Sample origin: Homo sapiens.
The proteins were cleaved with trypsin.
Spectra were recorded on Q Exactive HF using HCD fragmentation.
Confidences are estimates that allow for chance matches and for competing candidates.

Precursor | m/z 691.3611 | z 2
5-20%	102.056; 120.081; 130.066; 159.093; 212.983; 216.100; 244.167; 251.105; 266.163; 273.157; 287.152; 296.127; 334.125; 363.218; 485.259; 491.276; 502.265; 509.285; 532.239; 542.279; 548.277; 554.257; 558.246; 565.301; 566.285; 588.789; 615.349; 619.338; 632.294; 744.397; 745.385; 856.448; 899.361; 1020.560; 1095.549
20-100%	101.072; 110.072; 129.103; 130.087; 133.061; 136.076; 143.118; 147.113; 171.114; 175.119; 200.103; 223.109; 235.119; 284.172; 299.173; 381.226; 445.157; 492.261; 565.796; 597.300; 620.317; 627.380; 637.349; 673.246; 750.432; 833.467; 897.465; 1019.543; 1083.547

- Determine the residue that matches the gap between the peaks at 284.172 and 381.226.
  Peak-to-peak difference 97.054; matches proline (P), residue mass 97.053.

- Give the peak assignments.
  147.113: y1, 284.172: y2, 381.226: y3, 509.285: y4, 637.349: y5, 750.432: y6, 897.465: y7, 1083.547: y8, 542.279: y8^2+, 171.114: b2, 299.173: b3, 485.259: b4, 632.294: b5, 129.103: y1-H2O, 130.087: y1-NH3, 266.163: y2-H2O, 363.218: y3-H2O, 491.276: y4-H2O, 492.261: y4-NH3, 620.317: y5-NH3, 833.467: y7-CH4SO, 1019.543: y8-CH4SO, 143.118: a2, 200.103: int AQ, 235.119: int PH, 334.125: int WM[+15.9949], 101.072: imm. Q, 110.072: imm. H, 159.093: imm. W

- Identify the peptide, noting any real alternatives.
  VAQWM[+15.9949]IQQPHK (prob. 99%)

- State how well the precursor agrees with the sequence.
  From the calculated m/z, 691.3559, an error of +7.5 ppm follows.

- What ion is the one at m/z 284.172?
  At m/z 284.172: y2, corresponding to the last 2 residues (HK), charge 1+.